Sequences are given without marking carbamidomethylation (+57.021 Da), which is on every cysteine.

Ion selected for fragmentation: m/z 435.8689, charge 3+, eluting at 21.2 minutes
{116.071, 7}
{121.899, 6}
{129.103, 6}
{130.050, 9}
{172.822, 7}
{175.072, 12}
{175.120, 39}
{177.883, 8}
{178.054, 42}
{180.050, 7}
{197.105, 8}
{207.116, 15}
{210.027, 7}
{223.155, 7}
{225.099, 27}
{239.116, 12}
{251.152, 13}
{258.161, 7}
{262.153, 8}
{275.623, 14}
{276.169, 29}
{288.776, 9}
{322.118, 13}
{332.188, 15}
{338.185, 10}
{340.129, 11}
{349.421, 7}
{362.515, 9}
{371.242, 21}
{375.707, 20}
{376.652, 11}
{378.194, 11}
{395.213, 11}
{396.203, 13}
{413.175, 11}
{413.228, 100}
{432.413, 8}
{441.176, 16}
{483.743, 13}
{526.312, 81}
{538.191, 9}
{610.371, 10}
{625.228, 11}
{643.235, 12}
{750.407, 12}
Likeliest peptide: DSHTDSHLHTR (0.99)
Mods: none
Precursor error: -0.7 ppm
Intensity explained: 70%
Backbone bonds with an ion: 8 of 10
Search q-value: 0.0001
Protein match: Aminomethyltransferase, mitochondrial (AMT, P48728)
Neutral mass: 1304.585 Da
Residues the ladder does not order: D1-H3
Peak labels:
  175.072 a_2
  175.120 y_1
  197.105 int SH-CO
  207.116 y_3++
  223.155 int HL-CO
  225.099 int SH
  239.116 int HT
  251.152 int HL
  258.161 y_2-H2O
  276.169 y_2
  322.118 b_6++
  332.188 y_5++
  338.185 int SHL
  340.129 b_3
  375.707 y_6++
  395.213 y_3-H2O
  396.203 y_3-NH3
  413.228 y_3
  441.176 b_4
  483.743 y_8++
  526.312 y_4
  538.191 b_5-H2O
  625.228 b_6-H2O
  643.235 b_6
  750.407 y_6

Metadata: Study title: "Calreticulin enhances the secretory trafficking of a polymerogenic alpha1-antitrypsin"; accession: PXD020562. Derived from Homo sapiens. Conditions of this sample: strain: Huh7.5; material: hepatoma cells; treatment: transfected with eYFP-ATZ; extract: GFP-Trap pull-down of eYFP-ATZ. Proteins were subjected to digestion with trypsin. The fragmentation method was HCD.